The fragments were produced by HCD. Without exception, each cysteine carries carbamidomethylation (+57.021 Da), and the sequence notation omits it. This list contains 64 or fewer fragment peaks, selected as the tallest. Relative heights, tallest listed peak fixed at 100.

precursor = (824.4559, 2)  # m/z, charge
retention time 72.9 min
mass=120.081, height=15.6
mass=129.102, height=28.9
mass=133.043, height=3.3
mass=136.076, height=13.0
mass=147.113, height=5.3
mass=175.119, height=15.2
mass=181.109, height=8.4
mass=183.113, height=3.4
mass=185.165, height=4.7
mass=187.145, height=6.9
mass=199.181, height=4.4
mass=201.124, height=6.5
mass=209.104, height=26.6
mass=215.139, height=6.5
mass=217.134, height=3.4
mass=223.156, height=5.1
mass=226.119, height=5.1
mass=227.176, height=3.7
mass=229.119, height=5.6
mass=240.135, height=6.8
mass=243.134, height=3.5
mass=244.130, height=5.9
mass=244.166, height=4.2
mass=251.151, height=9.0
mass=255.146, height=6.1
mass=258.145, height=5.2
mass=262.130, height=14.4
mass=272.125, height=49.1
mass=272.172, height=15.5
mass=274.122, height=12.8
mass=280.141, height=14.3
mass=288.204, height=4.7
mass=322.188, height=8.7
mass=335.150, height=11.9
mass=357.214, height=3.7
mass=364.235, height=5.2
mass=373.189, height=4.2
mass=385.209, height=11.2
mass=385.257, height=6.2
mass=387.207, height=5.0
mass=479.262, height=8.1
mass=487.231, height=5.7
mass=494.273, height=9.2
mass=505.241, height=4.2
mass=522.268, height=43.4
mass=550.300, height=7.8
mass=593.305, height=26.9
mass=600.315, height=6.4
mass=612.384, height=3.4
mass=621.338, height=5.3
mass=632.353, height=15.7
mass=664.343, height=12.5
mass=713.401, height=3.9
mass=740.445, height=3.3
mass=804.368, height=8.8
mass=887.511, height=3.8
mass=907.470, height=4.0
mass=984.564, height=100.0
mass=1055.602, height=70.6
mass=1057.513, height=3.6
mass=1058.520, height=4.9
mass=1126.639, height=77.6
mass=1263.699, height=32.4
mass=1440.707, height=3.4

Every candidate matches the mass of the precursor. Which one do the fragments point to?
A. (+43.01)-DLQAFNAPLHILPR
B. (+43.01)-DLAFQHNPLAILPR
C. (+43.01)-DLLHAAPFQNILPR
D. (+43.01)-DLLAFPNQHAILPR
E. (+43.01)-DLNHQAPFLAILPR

(+43.01)-DLLHAAPFQNILPR, listed as C. The b and y ion matches total 4 for A, 4 for B, 16 for C, 7 for D and 4 for E.

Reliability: 99%
Labelled peaks: 175.119 y1 | 272.172 y2 | 385.257 y3 | 612.384 y5 | 740.445 y6 | 887.511 y7 | 984.564 y8 | 1055.602 y9 | 1126.639 y10 | 1263.699 y11 | 632.353 y11^2 | 272.125 b2 | 385.209 b3 | 522.268 b4 | 593.305 b5 | 664.343 b6 | 255.146 y2-NH3 | 244.130 a2 | 357.214 a3 | 494.273 a4 | 181.109 int HA-CO | 199.181 int LL-CO | 209.104 int HA | 223.156 int LH-CO | 227.176 int LL | 240.135 int AAP | 251.151 int LH | 280.141 int HAA | 322.188 int LHA | 364.235 int LLH | 373.189 int PFQ | 387.207 int AAPF | 487.231 int PFQN | 600.315 int PFQNI | 713.401 int PFQNIL | 120.081 immonium F